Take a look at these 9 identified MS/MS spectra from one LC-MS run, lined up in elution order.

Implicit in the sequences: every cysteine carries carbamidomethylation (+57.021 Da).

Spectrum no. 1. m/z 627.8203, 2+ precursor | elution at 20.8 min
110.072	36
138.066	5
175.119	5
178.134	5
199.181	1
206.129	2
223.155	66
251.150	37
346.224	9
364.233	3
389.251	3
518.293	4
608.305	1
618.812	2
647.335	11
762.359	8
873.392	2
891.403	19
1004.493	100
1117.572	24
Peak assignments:
110.072  imm(H)
175.119  y1+
223.155  a2+
251.150  b2+
346.224  b3-H2O+
364.233  b3+
389.251  y3+
518.293  y4+
608.305  b5+
618.812  prec-H2O++
647.335  y5+
762.359  y6+
873.392  y7-H2O+
891.403  y7+
1004.493  y8+
1117.572  y9+
Ranking:
- HIIEDEETLR (very high)
Error: +0.7 ppm | Backbone bonds with an ion: 8 of 9 | From protein: HECT-type E3 ubiquitin transferase (SMACR_06263, A0A8S8ZDN5)

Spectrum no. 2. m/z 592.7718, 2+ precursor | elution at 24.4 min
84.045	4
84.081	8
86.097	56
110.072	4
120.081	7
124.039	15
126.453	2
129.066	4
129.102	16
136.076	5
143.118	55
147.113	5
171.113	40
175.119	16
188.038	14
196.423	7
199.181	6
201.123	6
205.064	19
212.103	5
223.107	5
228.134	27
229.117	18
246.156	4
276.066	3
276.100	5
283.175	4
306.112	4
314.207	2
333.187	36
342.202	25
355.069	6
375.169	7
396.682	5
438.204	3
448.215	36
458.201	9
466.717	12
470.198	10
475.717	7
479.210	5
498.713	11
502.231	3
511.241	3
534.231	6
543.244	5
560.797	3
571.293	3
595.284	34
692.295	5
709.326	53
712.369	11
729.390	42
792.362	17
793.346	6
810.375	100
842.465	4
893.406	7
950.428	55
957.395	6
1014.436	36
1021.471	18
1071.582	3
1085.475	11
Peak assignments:
120.081  imm(F)
129.066  int(AG)
143.118  a2+
171.113  b2+
175.119  y1+
205.064  int(GM(+15.99))
228.134  b3+
246.156  y2+
276.100  int(AGM(+15.99))
306.112  int(GM(+15.99)T)
333.187  y3+
375.169  b4+
396.682  y7-H2O++
448.215  y4+
479.210  y8++
498.713  y9-H2O++
534.231  y10-H2O++
595.284  y5+
692.295  y6-NH3+
709.326  y6+
792.362  y7-H2O+
793.346  y7-NH3+
810.375  y7+
893.406  y8-CH4SO+
950.428  y9-CH4SO+
1014.436  y9+
1021.471  y10-CH4SO+
1085.475  y10+
Ranking:
- VAGM(+15.99)TNFDSAR (very high)
Error: -0.1 ppm | Backbone bonds with an ion: 10 of 10 | From protein: 26S proteasome regulatory subunit RPN1 (SMACR_04798, A0A8S9A7L0)

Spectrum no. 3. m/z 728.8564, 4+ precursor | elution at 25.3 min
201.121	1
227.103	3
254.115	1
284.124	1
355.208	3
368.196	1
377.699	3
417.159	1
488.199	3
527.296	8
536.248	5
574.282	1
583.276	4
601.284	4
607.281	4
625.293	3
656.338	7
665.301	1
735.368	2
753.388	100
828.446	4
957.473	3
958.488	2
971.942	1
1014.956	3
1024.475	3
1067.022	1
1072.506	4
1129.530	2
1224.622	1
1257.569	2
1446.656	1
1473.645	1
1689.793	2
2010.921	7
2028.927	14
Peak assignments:
201.121  y2-NH3+
227.103  int(PE)
284.124  b3-H2O+
355.208  y3+
368.196  y7-H2O++
417.159  b4+
488.199  b5+
527.296  y5+
536.248  int(PEATH)
583.276  b6-H2O+
601.284  b6+
607.281  int(PEATHA)
656.338  y6+
735.368  y7-H2O+
753.388  y7+
828.446  b8+
957.473  b9+
971.942  b19-NH3++
1014.956  b20-H2O++
1072.506  b10+
1129.530  b11+
1224.622  y12+
1473.645  b14+
2028.927  b20-H2O+
Ranking:
- ATEDALKVEDGQSEKSPSSSIPEATHAK (high)
Error: -2.8 ppm | Backbone bonds with an ion: 13 of 27 | From protein: PPM-type phosphatase domain-containing protein (SMACR_12795, A0A8S8ZX56)

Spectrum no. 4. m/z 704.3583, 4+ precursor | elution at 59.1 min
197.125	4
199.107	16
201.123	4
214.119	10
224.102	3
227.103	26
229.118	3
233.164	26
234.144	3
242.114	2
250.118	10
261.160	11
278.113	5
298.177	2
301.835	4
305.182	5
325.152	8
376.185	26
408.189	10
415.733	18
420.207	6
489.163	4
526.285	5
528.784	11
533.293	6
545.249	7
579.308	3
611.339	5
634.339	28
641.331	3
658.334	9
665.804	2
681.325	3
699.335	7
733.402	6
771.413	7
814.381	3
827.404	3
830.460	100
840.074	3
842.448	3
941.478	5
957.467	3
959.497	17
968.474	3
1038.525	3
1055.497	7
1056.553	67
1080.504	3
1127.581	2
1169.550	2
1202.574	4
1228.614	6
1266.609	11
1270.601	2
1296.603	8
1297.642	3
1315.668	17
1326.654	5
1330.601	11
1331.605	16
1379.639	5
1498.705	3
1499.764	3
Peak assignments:
199.107  int(TP)
201.123  int(VT)
224.102  int(PSG-H2O)
227.103  int(PE)
229.118  int(DL)
233.164  a2+
234.144  y2+
242.114  int(PSG)
261.160  b2+
298.177  int(PVT)
305.182  y3+
376.185  b3+
415.733  y8++
420.207  y4+
526.285  int(PVTID)
528.784  b9++
533.293  y5+
579.308  y11++
634.339  y6+
658.334  b12++
733.402  y7+
830.460  y8+
941.478  b8-H2O+
959.497  b8+
1038.525  b9-H2O+
1056.553  b9+
1127.581  b10+
1228.614  b11+
1297.642  b12-H2O+
1315.668  b12+
1499.764  b14+
Ranking:
- IFDLADQRPATSPSGTTPEPVTIDASK (very high)
Error: -1.5 ppm | Backbone bonds with an ion: 16 of 26 | From protein: Serine-threonine kinase receptor-associated protein (SMACR_01566, A0A8S8ZWS6)

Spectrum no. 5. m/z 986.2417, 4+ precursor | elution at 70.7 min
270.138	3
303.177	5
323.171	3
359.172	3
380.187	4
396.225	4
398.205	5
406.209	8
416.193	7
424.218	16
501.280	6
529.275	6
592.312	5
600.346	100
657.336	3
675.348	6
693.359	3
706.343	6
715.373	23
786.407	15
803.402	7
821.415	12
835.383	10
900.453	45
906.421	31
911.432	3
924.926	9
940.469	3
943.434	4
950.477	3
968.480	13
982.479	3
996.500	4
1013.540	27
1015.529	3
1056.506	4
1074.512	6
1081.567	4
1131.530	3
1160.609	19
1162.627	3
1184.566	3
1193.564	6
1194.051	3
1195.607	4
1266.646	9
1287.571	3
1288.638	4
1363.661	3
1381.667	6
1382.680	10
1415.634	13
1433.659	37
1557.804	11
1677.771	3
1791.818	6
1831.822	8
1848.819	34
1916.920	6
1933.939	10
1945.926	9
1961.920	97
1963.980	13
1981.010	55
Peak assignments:
303.177  y3+
323.171  int(PPAG)
359.172  int(PFN)
398.205  int(PATQ)
416.193  int(PFNG)
424.218  int(PPAGT)
529.275  int(PFNGI)
600.346  y6+
706.343  b6+
715.373  y7+
786.407  y8+
821.415  y16-NH3++
835.383  b7+
900.453  y9+
906.421  b8+
924.926  b18++
996.500  y10-NH3+
1013.540  y10+
1056.506  b10-H2O+
1074.512  b10+
1131.530  b11+
1160.609  y11+
1184.566  b24-NH3++
1287.571  b13-H2O+
1382.680  b28-H2O++
1415.634  b14-H2O+
1433.659  b14+
1557.804  y15+
1677.771  b16+
1791.818  b17+
1831.822  b18-NH3+
1848.819  b18+
1933.939  a19+
1961.920  b19+
1963.980  y20-NH3+
1981.010  y20+
Ranking:
- HAFHNVEAPAGSSQPFNGIPPAGTPATQFLNADPSLAGR (high)
Error: +3.3 ppm | Backbone bonds with an ion: 18 of 38 | From protein: Uncharacterized protein (SMACR_05922, A0A8S9A0C2)

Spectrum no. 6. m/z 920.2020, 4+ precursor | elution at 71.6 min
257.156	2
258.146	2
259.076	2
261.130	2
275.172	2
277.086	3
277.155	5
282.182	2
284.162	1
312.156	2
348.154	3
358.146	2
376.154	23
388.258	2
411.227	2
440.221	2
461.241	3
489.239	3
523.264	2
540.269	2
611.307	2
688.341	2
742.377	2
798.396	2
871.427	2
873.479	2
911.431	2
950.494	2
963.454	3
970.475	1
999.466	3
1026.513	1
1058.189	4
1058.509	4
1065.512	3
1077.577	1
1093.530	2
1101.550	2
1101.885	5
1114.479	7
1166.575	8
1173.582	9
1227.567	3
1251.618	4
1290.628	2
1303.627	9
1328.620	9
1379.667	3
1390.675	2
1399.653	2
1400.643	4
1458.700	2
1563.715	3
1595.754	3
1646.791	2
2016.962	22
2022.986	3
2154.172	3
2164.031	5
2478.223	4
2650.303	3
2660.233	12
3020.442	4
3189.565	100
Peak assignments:
258.146  y2-NH3+
259.076  int(EM(+15.99)-H2O)
261.130  int(M(+15.99)I)
275.172  y2+
277.086  int(EM(+15.99))
282.182  int(IPA)
312.156  b3-CH4SO+
348.154  a3+
358.146  b3-H2O+
376.154  b3+
388.258  y3+
411.227  y7++
461.241  a4+
489.239  b4+
540.269  int(PALEE)
611.307  int(PALEEA)
871.427  b16-NH3++
950.494  y8+
1058.509  b19-H2O++
1065.512  y9+
1101.550  y29+++
1101.885  y29+++ isotope
1166.575  y10+
1303.627  y11+
1563.715  b28-NH3++
2016.962  y17+
2164.031  y18+
2478.223  y21+
2650.303  y23+
3189.565  y28+
Ranking:
- VEM(+15.99)IPALEEATGEKFPPYDQLHTDETNAFLQK (high)
Error: +4.9 ppm | Backbone bonds with an ion: 13 of 31 | From protein: lysine--tRNA ligase (SMACR_01083, A0A8S8ZWU0)
Looks chimeric with: YLYATLDEEAFNAYR (2+), giving b2+ 277.155, b3+ 440.221, y4+ 523.264, y9+ 1114.479, y10+ 1227.567, y11+ 1328.620, y12+ 1399.653

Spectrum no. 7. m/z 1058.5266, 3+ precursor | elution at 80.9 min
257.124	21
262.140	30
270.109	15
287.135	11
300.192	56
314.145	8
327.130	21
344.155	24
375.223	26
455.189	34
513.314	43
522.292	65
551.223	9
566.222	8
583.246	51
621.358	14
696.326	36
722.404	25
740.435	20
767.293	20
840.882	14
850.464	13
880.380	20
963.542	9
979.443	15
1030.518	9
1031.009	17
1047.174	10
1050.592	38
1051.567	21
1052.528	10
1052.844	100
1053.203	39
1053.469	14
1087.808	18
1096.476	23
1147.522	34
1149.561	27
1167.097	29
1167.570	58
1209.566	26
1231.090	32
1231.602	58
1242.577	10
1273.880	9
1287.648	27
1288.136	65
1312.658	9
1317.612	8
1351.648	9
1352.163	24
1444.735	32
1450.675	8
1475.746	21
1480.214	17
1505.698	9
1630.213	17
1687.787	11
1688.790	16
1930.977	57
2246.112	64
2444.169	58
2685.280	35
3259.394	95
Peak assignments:
257.124  int(QQ)
262.140  y2+
270.109  b3-NH3+
287.135  b3+
300.192  int(VSL)
314.145  int(GQQ)
327.130  b4-NH3+
344.155  b4+
375.223  y3+
455.189  b5-NH3+
522.292  y4+
583.246  b6-NH3+
621.358  y5+
696.326  b7-NH3+
722.404  y6+
840.882  b15-H2O++
850.464  y7+
963.542  y8+
1030.518  y17++
1050.592  y9+
1052.528  prec-H2O+++
1052.844  prec-NH3+++
1053.469  b18-H2O++
1231.090  y20++
1231.602  y20++ isotope
1287.648  y21++
1317.612  b23-H2O++
1505.698  b26-NH3++
1930.977  y16+
2246.112  y18+
2444.169  y20-NH3+
2685.280  y22-NH3+
Ranking:
- QSAGQQLQSWESRPDYYVSLQTVFLDK (very high)
Error: +3.6 ppm | Backbone bonds with an ion: 15 of 26 | From protein: Importin N-terminal domain-containing protein (SMACR_04965, A0A8S8ZZS3)

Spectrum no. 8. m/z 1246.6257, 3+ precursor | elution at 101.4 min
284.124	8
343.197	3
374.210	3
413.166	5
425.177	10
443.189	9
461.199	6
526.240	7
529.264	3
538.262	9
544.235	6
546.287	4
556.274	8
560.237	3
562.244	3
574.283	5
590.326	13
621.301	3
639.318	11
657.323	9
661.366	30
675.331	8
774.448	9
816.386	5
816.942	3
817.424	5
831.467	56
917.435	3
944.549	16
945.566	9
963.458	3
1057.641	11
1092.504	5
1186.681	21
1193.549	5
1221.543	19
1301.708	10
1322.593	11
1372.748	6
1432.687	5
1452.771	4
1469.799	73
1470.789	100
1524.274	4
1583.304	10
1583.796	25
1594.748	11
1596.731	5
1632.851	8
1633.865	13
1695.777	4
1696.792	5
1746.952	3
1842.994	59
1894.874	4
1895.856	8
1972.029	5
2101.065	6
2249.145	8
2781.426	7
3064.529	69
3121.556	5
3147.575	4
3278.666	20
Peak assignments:
284.124  int(PAD)
343.197  int(TGAI)
374.210  int(PLY)
413.166  int(PADE)
443.189  b6-H2O+
461.199  b6+
546.287  a7+
556.274  b7-H2O+
560.237  int(PADFE)
574.283  b7+
590.326  y5+
657.323  b8-H2O+
661.366  y6+
675.331  b8+
774.448  y7+
816.942  y15++
831.467  y8+
944.549  y9+
1057.641  y10+
1186.681  y11+
1301.708  y12+
1372.748  y13+
1452.771  y14-NH3+
1469.799  y14+
1632.851  y15+
1633.865  y15+ isotope
1842.994  y17+
1895.856  b18+
1972.029  y18+
2101.065  y19+
3147.575  y28-NH3+
Ranking:
- GSSTGAITPADFEQKFEEPLYPADELLGIASTNLR (very high)
Error: +2.2 ppm | Backbone bonds with an ion: 17 of 34 | From protein: methylcrotonoyl-CoA carboxylase (SMACR_05026, A0A8S9A7U3)

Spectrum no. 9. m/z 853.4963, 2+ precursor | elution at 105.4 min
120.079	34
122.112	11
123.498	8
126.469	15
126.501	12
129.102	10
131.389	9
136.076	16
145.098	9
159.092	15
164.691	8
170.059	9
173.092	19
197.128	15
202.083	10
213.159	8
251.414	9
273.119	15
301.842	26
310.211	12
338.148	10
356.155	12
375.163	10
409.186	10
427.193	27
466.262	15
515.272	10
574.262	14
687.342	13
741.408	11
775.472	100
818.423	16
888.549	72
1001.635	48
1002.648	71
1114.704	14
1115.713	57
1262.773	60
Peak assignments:
120.079  imm(F)
129.102  y1-H2O+
145.098  a2+
173.092  b2+
197.128  int(PV)
213.159  int(VI)
273.119  int(ASGG)
310.211  int(LPV)
356.155  b5-H2O+
427.193  b6-H2O+
466.262  y4+
574.262  b7-H2O+
687.342  b8-H2O+
775.472  y7+
818.423  b9+
888.549  y8+
1001.635  y9+
1114.704  y10+
Ranking:
- TASGGAFLILPVITAFK (high)
Error: -2.0 ppm | Backbone bonds with an ion: 6 of 16 | From protein: HECT-type E3 ubiquitin transferase (SMACR_06263, A0A8S8ZDN5)

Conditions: Species: Sordaria macrospora. Experimental condition: strain: R19027 (wild type); genotype: wild type; genome: PRJNA391581; material: mycelium; time: 7 days; medium: BMM liquid medium; method: trypsin digestion, pH 8. Protein digestion was performed with trypsin.